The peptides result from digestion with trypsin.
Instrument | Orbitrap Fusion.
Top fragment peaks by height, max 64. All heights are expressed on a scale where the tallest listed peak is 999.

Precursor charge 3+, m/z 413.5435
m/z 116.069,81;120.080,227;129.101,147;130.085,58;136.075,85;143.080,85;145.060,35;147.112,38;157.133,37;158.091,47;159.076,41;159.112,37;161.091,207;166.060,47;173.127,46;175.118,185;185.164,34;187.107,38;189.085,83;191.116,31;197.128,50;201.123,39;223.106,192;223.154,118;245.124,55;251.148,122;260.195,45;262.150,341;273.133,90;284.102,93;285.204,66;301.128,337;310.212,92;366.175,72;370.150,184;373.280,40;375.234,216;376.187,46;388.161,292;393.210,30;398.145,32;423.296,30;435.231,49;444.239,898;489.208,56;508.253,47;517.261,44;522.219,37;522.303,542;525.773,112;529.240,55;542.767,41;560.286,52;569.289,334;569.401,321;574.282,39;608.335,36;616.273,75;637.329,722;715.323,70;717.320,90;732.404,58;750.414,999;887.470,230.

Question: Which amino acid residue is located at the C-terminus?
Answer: R, that is, arginine.

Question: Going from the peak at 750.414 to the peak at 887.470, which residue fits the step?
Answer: The spacing comes out at 137.056. That corresponds to histidine (H), residue mass 137.059.

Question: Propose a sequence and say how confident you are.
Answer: TSYHLDFLSR
Conf.: 0.99

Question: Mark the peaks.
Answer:
  175.118 y1+
  262.150 y2+
  375.234 y3+
  522.303 y4+
  637.329 y5+
  750.414 y6+
  887.470 y7+
  444.239 y7++
  525.773 y8++
  569.289 y9++
  189.085 b2+
  489.208 b4+
  717.320 b6+
  158.091 y1-NH3+
  245.124 y2-NH3+
  732.404 y6-H2O+
  435.231 y7-H2O++
  517.261 y8-NH3++
  560.286 y9-H2O++
  161.091 a2+
  173.127 internal LS-CO
  201.123 internal LS
  223.154 internal HL-CO
  251.148 internal HL
  273.133 internal YH-CO
  301.128 internal YH
  366.175 internal HLD
  370.150 internal SYH-H2O
  376.187 internal LDF
  388.161 internal SYH
  529.240 internal YHLD
  120.080 F immonium
  136.075 Y immonium

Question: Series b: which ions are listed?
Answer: b2, b4 and b6.

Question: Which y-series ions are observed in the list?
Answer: y1, y2, y3, y4, y5, y6, y7, y8 and y9.